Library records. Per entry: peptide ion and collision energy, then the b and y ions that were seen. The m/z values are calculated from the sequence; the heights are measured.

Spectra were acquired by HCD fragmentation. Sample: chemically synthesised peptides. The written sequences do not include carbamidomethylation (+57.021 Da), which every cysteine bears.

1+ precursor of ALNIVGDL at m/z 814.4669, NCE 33
185.128/13 (b(2));247.129/3 (y(2));299.171/100 (b(3));304.150/2 (y(3));403.219/5 (y(4));
412.255/33 (b(4));511.324/5 (b(5));516.303/1 (y(5));568.345/1 (b(6));683.372/2 (b(7))

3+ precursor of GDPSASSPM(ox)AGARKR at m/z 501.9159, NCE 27
173.056/11 (b(2));428.178/6 (b(5));451.753/11 (y(8) 2+);495.269/17 (y(9) 2+);538.785/61 (y(10) 2+);
574.304/72 (y(11) 2+);617.820/100 (y(12) 2+);666.346/61 (y(13) 2+)

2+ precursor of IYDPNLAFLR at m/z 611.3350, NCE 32
175.119/7 (y(1));277.155/8 (b(2));288.203/2 (y(2));392.182/7 (b(3));415.748/15 (y(7) 2+);
435.271/7 (y(3));473.261/1 (y(8) 2+);506.309/14 (y(4));619.393/8 (y(5));733.436/9 (y(6));
830.488/100 (y(7));945.515/45 (y(8));1108.579/13 (y(9))

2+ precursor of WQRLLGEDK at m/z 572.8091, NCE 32
147.113/87 (y(1));262.140/100 (y(2));315.145/5 (b(2));391.182/3 (y(3));415.740/2 (y(7) 2+);
442.243/3 (b(7) 2+);448.204/33 (y(4));471.246/19 (b(3));479.769/11 (y(8) 2+);499.756/4 (b(8) 2+);
561.288/11 (y(5));584.330/12 (b(4));674.372/8 (y(6));697.414/35 (b(5));754.436/17 (b(6));
830.473/17 (y(7));883.478/84 (b(7));958.532/14 (y(8));998.505/71 (b(8))

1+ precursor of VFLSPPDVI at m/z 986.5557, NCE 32
231.170/1 (y(2));247.144/8 (b(2));360.228/2 (b(3));443.250/12 (y(4));447.260/1 (b(4));
540.303/100 (y(5));627.335/3 (y(6));855.461/2 (b(8))